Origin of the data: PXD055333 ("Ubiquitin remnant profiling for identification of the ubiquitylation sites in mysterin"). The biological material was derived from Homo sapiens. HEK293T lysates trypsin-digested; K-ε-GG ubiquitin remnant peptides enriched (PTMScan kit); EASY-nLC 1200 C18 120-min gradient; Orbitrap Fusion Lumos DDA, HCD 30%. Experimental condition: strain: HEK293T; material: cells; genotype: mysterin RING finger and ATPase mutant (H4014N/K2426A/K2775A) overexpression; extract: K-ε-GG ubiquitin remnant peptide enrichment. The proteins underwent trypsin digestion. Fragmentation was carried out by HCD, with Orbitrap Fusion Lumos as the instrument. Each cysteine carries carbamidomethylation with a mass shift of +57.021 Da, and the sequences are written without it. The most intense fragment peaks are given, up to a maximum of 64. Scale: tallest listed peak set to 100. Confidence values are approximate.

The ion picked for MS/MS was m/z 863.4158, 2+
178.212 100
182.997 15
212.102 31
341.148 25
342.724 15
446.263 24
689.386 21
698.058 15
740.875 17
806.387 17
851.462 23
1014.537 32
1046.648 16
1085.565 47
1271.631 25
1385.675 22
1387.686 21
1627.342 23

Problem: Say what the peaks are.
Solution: [(212.102, "b2"), (341.148, "b3"), (446.263, "y4"), (806.387, "y12(2+)"), (851.462, "y6"), (1014.537, "y7"), (1085.565, "y8"), (1271.631, "y9"), (1385.675, "y10")]

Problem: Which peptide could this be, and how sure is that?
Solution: NPENWAYYK(gg)GLEK [confident]

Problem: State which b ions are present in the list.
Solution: b2 and b3.

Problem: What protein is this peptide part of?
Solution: N-alpha-acetyltransferase 15, NatA auxiliary subunit (NAA15, Q9BXJ9), residues 254 to 266.